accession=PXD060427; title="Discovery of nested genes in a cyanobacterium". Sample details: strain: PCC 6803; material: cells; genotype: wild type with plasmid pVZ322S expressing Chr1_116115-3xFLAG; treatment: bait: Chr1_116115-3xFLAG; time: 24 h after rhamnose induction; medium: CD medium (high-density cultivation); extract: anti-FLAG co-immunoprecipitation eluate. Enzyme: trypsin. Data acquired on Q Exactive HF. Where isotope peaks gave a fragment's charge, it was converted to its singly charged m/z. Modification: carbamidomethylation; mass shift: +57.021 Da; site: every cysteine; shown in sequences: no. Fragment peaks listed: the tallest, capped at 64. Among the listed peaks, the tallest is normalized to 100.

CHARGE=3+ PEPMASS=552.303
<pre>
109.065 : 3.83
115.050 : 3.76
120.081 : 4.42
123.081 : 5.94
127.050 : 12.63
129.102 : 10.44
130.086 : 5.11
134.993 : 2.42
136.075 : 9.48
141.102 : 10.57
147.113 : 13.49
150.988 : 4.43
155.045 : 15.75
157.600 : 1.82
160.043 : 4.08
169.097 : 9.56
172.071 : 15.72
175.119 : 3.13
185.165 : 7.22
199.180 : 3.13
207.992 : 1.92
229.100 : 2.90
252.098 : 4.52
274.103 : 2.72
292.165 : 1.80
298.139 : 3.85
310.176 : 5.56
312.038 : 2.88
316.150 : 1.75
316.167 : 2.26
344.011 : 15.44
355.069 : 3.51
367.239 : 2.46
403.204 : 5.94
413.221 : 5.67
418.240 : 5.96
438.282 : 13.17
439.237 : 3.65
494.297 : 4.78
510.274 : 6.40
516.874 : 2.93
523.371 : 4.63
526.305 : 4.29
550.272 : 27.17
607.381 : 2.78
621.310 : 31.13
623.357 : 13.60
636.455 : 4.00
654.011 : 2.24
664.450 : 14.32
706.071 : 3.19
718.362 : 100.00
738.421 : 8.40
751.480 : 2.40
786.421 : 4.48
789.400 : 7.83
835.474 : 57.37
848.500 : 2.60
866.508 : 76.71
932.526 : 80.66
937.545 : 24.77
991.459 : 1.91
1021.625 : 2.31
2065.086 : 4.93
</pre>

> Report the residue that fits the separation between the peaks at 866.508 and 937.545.
The residue mass of alanine (A) is 71.037, which matches the gap of 71.037.

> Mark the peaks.
- y1 +R, 175.119
- y3 +NN, 403.204
- y4 +F, 550.272
- y5 +A, 621.310
- y6 +P, 718.362
- y7 +A, 789.400
- y9 +SD, 991.459
- b4, 438.282
- b6 +IL, 664.450
- b7 +S, 751.480
- b8 +D, 866.508
- b9 +A, 937.545
- b7-H2O++, 367.239
- b8-H2O, 848.500
- a6, 636.455
- int. PA-CO, 141.102
- int. PA, 169.097
- int. SDA, 274.103
- int. LSD-H2O, 298.139
- int. LSD, 316.150
- int. PAF, 316.167
- Imm-F, 120.081

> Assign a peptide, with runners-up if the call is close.
RPALILSDAPAFNNR [high]

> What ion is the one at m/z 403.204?
m/z: 403.204 | Ion: y3 | Description: the last 3 residues (NNR), charge 1+

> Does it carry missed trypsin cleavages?
None were missed.